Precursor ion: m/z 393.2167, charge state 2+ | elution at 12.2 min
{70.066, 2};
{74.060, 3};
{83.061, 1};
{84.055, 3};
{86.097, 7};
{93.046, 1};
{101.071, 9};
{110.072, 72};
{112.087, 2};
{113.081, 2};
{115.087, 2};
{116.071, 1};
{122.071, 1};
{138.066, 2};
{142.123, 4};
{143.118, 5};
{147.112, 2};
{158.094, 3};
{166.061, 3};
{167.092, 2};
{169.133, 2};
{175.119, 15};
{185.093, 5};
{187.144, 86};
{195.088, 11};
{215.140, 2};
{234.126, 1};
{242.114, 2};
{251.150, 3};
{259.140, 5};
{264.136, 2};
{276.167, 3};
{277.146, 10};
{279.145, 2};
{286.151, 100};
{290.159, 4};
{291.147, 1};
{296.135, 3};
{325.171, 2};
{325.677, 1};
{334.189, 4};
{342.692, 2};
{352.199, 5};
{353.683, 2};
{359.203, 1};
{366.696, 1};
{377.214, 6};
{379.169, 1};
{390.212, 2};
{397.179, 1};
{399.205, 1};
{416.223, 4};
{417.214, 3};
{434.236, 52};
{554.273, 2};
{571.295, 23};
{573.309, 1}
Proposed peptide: TIHGTTR, probability 99%
Modifications: none
Calculated mass: 784.4192 Da
Precursor mass error: -0.4 ppm
Cleavages seen: 6 of 6
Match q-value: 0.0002
Protein match: Large ribosomal subunit protein uL6 (rplF, Q97SU7)
Protein positions: 63-69
Neutral mass: 784.419 Da
Annotated peaks: 286.15 y5²⁺, 187.14 a2, 110.07 imm H, 434.24 y4, 571.30 y5, 175.12 y1, 195.09 internal HG, 277.15 y5-H2O²⁺, 86.10 imm L/I, 377.21 y3, 352.20 b3, 259.14 y2-NH3, 416.22 y4-H2O, 334.19 b3-H2O, 417.21 y4-NH3, 251.15 internal IH, 74.06 a1, 158.09 y1-NH3, 276.17 y2, 296.14 internal HGT, 342.69 y6²⁺, 554.27 y5-NH3, 215.14 b2, 112.09 imm R-NH3, 167.09 internal HG-CO, 359.20 y3-H2O

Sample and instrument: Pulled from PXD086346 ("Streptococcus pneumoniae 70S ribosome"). Derived from Streptococcus pneumoniae TIGR4. Conditions of this sample: strain: TIGR4; material: purified 70S ribosome; extract: in-gel trypsin digest, three gel slices. The sample was digested using trypsin. Note that the instrument was Q Exactive HF.